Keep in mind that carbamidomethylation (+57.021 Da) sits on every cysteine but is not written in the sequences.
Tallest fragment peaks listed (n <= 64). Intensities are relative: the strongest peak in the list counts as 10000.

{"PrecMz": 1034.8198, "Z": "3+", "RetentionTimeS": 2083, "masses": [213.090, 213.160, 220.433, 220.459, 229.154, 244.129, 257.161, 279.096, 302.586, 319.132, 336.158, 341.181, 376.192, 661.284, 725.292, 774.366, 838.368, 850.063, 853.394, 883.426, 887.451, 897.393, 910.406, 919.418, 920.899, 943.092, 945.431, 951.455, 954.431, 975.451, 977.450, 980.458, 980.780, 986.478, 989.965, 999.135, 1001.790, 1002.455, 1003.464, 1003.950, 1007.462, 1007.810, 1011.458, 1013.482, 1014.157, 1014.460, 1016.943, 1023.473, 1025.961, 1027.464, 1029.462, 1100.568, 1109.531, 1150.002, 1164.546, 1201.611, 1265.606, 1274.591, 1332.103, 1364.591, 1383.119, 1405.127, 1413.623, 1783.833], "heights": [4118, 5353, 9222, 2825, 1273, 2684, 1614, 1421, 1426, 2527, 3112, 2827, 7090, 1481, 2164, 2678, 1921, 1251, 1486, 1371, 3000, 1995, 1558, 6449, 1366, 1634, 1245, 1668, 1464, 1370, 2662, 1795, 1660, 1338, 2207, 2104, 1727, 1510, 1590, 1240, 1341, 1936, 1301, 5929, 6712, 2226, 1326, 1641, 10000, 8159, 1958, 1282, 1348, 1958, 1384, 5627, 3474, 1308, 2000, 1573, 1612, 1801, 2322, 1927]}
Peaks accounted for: 376.192 -> y3, 725.292 -> y6, 838.368 -> y7, 951.455 -> y8, 1164.546 -> y10, 1265.606 -> y11, 1150.002 -> y20²⁺, 1001.790 -> y26³⁺, 213.160 -> b2, 919.418 -> b16²⁺, 661.284 -> y6-CH4SO, 774.366 -> y7-CH4SO, 887.451 -> y8-CH4SO, 1100.568 -> y10-CH4SO, 1201.611 -> y11-CH4SO, 910.406 -> b16-H2O²⁺, 1013.482 -> precursor-CH4SO³⁺
Best hit: VLYDAEISQIHQSVTDTNVILSM[+15.9949]DNSR with a potassium ion in place of a proton (+37.956 Da); the site is not settled, toss-up

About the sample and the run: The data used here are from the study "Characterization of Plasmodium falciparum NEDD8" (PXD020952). The sample was obtained from Plasmodium falciparum D10. Experimental condition: strain: D10; material: asexual erythrocytic stage parasites (saponin-isolated); genotype: expressing HA-tagged PfNEDD8; treatment: anti-HA immunoprecipitation; medium: RPMI1640-albumax in human erythrocytes; time: asynchronous culture; extract: anti-HA immunoprecipitate, in-gel trypsin digest. The enzyme used for digestion was trypsin. The peptide ions were fragmented by HCD; the mass spectrometer was Q Exactive HF.